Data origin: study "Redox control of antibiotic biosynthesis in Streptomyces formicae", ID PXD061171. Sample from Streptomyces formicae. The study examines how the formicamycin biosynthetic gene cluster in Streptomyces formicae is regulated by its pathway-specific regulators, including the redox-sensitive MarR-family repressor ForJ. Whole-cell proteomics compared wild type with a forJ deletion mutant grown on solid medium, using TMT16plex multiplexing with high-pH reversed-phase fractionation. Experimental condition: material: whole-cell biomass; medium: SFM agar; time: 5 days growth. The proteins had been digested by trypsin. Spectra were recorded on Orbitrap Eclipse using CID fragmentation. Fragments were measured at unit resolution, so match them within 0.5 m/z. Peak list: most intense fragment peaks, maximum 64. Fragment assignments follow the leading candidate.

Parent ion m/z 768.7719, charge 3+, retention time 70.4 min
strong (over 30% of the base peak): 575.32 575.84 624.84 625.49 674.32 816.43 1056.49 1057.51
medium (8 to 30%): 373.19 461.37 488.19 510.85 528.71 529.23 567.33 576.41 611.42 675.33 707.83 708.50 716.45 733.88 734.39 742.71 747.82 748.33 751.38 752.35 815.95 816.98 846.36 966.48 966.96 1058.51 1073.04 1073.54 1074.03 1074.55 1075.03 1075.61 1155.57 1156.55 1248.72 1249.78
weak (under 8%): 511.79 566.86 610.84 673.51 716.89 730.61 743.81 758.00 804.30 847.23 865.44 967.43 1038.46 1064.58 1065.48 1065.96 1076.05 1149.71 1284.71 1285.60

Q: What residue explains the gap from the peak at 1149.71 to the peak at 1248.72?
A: Delta = 99.01; match: valine (V) (residue mass 99.07).

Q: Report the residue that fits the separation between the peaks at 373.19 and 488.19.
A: A gap of 115.00 fits aspartate (D), residue mass 115.03.

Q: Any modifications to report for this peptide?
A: Yes, the peptide carries a TMTpro tag on the N-terminus.

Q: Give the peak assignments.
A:
373.19 → y3
461.37 → b1 or b5²⁺
488.19 → y4
510.85 → b6²⁺
529.23 → y10²⁺
575.84 → b7²⁺
624.84 → b8²⁺
673.51 → b9²⁺
674.32 → y6
675.33 → y6 iso1
816.43 → b12²⁺
846.36 → y8
847.23 → y8 iso1
966.96 → b15²⁺
1038.46 → y10-H2O
1056.49 → y10
1057.51 → y10 iso1
1065.96 → b17²⁺
1149.71 → b7
1155.57 → y11
1248.72 → b8
1284.71 → y12
1285.60 → y12 iso1

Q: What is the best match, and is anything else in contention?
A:
- [+304.2071]-RPLHIVEVPLGDGEDVVR (prob. 99%)

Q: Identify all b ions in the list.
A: b6, b7, b8, b9, b12, b15 and b17.

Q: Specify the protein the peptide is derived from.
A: Trypsin-co-occurring domain-containing protein (KY5_6429, A0A291QIT7), residues 7 to 24.

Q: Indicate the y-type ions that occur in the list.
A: y3, y4, y6, y8, y10, y11 and y12.

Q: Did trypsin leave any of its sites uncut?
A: No site was missed.